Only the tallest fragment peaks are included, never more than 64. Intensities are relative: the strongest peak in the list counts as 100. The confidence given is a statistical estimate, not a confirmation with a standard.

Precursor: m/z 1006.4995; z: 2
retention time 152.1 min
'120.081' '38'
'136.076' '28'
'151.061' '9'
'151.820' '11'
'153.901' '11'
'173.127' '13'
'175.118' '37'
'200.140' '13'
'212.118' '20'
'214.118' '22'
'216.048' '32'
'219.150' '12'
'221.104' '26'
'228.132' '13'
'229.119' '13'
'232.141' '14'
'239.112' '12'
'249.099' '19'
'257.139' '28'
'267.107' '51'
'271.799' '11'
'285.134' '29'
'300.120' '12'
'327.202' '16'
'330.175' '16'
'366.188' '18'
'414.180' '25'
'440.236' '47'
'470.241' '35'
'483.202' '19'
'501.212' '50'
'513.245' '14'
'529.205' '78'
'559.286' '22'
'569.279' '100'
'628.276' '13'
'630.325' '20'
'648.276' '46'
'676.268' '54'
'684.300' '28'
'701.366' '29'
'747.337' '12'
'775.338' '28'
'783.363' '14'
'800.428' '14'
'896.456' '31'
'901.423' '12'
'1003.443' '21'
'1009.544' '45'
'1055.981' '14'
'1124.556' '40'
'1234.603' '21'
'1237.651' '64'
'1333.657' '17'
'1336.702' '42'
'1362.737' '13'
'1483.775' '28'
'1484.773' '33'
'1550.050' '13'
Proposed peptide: FDEHFVLDILVDEGHAR
Match confidence: high
Chemical formula: C91H134N24O28
Calculated monoisotopic mass: 2010.9799 Da
Bonds covered: 11 of 16
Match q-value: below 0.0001
Protein: Fumarate reductase flavoprotein subunit (frdA, B4EWY7)
Position in protein: 153-169
Species: Proteus mirabilis
Neutral mass: 2010.984 Da
Fragment assignments: 569.279 -> y5+; 529.205 -> b4+; 1237.651 -> y11+; 676.268 -> b5+; 267.107 -> int. EH; 440.236 -> y4+; 648.276 -> a5+; 1009.544 -> y9+; 1336.702 -> y12+; 1124.556 -> y10+; 120.081 -> imm. F; 175.118 -> y1+; 1484.773 -> y13+ M+1; 896.456 -> y8+; 285.134 -> int. HF; 257.139 -> int. HF-CO; 684.300 -> y6+; 1483.775 -> y13+; 775.338 -> b6+; 1003.443 -> b8+; 249.099 -> int. EH-H2O; 366.188 -> y3-NH3+; 783.363 -> y7+; 513.245 -> int. EHFV; 229.119 -> int. LD; 239.112 -> int. EH-CO

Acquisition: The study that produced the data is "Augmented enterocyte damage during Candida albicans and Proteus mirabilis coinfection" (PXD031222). Organisms in this study: Candida albicans and Proteus mirabilis HI4320. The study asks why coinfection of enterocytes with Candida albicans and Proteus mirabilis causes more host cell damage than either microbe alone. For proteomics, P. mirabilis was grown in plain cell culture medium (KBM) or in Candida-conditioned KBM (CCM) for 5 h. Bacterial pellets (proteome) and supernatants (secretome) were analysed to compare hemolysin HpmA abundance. The sample: strain: HI4320; medium: KBM cell culture medium; treatment: none (unconditioned medium); time: 5 h. Digested with trypsin. Instrument for these spectra: Q Exactive HF.